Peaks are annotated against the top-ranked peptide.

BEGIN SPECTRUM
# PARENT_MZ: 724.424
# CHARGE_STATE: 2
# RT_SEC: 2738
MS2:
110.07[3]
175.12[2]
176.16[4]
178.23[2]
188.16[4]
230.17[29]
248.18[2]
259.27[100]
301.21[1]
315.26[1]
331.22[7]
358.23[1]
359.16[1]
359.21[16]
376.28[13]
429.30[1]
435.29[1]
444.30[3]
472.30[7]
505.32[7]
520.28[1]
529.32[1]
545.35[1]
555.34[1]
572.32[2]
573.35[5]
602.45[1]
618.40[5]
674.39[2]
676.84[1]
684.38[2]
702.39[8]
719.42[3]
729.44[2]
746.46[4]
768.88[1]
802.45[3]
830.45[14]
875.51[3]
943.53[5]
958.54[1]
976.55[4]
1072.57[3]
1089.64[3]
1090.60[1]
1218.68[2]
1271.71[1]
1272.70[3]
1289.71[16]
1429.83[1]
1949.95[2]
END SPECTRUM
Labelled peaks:
230.17: whole tag
331.22: a1
359.16: int TEQ
359.21: b1
376.28: y1
444.30: a2
472.30: b2
505.32: y2
545.35: a3
555.34: b3-H2O
573.35: b3
618.40: y3
674.39: a4
684.38: b4-H2O
702.39: b4
729.44: y4-NH3
746.46: y4
802.45: a5
830.45: b5
875.51: y5
943.53: b6
958.54: y6-H2O
976.55: y6
1072.57: b7
1089.64: y7
Rank 1: [+229.1629]-ELTEQIEK[+229.1629] (prob. 99%)
Formula: C58[13C]8H112N12[15N]2O21
Share of listed intensity explained: 48%
Bond coverage: 7 of 7
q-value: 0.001
Protein match: Bifunctional riboflavin kinase/FMN adenylyltransferase (ribC, P54575)
Position in protein: 295-302
Organism: Bacillus subtilis

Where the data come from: Taxon: Bacillus subtilis PY79. Conditions of this sample: strain: PY79; material: mature spores; extract: high pH reversed-phase peptide fraction; fraction: 1. Protein digestion was performed with trypsin. Spectra were acquired on Orbitrap Fusion.